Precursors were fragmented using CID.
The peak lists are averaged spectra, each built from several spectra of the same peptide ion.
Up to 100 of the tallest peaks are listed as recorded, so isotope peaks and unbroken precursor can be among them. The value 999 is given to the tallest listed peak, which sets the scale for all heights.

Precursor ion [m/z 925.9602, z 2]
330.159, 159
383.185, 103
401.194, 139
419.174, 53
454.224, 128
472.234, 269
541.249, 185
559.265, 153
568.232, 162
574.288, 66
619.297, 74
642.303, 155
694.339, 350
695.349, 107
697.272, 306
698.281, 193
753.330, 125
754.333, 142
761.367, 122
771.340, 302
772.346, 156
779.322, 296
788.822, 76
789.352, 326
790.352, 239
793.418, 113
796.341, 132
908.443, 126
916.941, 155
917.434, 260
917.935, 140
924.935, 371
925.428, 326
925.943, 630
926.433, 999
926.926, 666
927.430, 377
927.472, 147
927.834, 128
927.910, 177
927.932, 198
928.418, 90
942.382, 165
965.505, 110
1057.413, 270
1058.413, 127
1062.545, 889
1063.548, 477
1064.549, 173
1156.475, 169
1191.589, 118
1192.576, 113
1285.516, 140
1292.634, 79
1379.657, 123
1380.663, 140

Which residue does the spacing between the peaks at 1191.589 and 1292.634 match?
Gap of 101.045 observed, consistent with residue mass 101.048 for threonine (T).

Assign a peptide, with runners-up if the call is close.
ETVAASTEPTAVFTDVGR
Estimated probability: 0.99

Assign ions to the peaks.
b3 at 330.159, b4-H2O at 383.185, b4 at 401.194, b5-H2O at 454.224, b5 at 472.234, b6-H2O at 541.249, b6 at 559.265, b7-H2O at 642.303, y6 at 694.339, y6 M+1 at 695.349, y15++ at 761.367, b8-H2O at 771.340, b8-H2O M+1 at 772.346, b8 at 789.352, b8 M+1 at 790.352, y7 at 793.418, precursor-H2O++ at 916.941, precursor-NH3++ at 917.434, precursor-NH3++ M+1 at 917.935, precursor++ at 925.943, precursor++ M+1 at 926.433, precursor++ M+2 at 926.926, precursor++ M+3 at 927.430, y9 at 965.505, y10 at 1062.545, y10 M+1 at 1063.548, y10 M+2 at 1064.549, y11 at 1191.589, y11 M+1 at 1192.576, y12 at 1292.634, y13 at 1379.657, y13 M+1 at 1380.663

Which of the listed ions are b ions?
b3, b4, b5, b6 and b8.

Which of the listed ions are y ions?
y6, y7, y9, y10, y11, y12, y13 and y15.

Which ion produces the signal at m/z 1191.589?
It is y11 at m/z 1191.589: the last 11 residues (EPTAVFTDVGR), charge 1+.